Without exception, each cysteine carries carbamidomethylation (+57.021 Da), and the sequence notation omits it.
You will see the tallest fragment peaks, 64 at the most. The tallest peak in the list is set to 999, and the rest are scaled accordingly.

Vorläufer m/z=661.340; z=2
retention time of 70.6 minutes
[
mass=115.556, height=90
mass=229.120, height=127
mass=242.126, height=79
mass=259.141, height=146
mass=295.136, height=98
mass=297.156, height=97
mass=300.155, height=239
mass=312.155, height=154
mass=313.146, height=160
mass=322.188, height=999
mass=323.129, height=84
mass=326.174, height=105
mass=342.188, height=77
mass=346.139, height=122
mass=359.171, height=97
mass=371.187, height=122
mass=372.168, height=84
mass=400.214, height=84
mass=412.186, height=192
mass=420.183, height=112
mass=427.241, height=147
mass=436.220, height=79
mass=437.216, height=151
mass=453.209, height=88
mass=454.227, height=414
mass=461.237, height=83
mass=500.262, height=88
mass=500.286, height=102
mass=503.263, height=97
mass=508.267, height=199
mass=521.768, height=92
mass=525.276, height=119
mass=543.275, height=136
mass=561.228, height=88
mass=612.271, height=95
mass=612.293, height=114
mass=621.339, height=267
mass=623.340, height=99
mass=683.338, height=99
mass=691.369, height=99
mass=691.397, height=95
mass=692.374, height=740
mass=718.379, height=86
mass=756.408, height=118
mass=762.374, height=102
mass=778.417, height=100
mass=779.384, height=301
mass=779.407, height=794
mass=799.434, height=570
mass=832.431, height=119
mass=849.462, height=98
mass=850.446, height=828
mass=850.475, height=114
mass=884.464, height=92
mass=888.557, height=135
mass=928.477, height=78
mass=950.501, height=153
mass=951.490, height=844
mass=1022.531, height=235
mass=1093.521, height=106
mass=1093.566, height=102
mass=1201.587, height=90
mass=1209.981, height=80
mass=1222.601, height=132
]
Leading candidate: LDAATASAIAN[Deamidated]FR
How sure: confident
Cleavages seen: 9 of 12
Protein's organism: Schizosaccharomyces pombe
Measured neutral mass: 1320.665 Da
Stretches of unproven order: L1-D2, I9-A10, F12-R13
Fragment annotation: 229.120 [b2], 300.155 [b3], 322.188 [y2], 420.183 [y3-NH3], 437.216 [y3], 454.227 [b5-H2O], 503.263 [y10-NH3++], 525.276 [b6-H2O], 543.275 [b6], 612.293 [b7-H2O], 621.339 [y5], 683.338 [b8-H2O], 692.374 [y6], 762.374 [y7-NH3], 779.407 [y7], 832.431 [y8-H2O], 850.446 [y8], 951.490 [y9], 1022.531 [y10], 1093.566 [y11]

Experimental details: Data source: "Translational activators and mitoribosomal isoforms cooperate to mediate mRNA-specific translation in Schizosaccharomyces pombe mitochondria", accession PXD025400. Sample species: Schizosaccharomyces pombe 927. The sample: material: mitochondria; extract: anti-cMyc immunoprecipitate. The enzyme used for digestion was trypsin. Spectrometer: timsTOF Pro.